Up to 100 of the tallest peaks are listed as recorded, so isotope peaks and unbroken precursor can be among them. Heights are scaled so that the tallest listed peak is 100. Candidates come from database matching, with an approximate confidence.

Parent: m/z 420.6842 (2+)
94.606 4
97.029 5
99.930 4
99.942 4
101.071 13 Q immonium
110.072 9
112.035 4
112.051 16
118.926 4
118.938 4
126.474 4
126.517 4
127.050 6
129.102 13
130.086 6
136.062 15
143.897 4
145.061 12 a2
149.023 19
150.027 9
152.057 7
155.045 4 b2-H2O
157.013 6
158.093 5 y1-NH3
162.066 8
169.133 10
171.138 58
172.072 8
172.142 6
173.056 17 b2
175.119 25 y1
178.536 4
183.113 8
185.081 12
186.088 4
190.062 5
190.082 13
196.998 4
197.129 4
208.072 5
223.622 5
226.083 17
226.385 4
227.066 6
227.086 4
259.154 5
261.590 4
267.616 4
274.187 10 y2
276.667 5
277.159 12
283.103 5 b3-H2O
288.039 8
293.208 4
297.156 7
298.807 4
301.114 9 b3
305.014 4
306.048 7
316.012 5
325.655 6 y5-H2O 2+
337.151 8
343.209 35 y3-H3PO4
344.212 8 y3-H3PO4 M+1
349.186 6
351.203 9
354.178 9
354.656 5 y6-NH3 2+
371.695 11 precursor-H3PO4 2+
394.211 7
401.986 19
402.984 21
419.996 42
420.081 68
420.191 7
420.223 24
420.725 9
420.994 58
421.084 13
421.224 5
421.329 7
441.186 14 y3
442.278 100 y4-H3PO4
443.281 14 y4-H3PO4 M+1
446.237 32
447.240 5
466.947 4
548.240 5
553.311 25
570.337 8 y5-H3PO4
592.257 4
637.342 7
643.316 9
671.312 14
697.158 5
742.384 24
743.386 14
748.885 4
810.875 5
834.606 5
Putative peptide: DGQVS[+79.9663]VR (prob. 0.99)
Chemical formula: C30H54N11O15P | Precursor neutral mass: 839.354 Da | Order taken from the database: D1-G2

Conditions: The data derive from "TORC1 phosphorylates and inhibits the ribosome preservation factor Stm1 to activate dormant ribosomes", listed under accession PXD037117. Species in the dataset: Saccharomyces cerevisiae and Homo sapiens. Conditions of this sample: extract: phosphopeptides (Fe(III)-IMAC enrichment). Instrument | Orbitrap Fusion Lumos.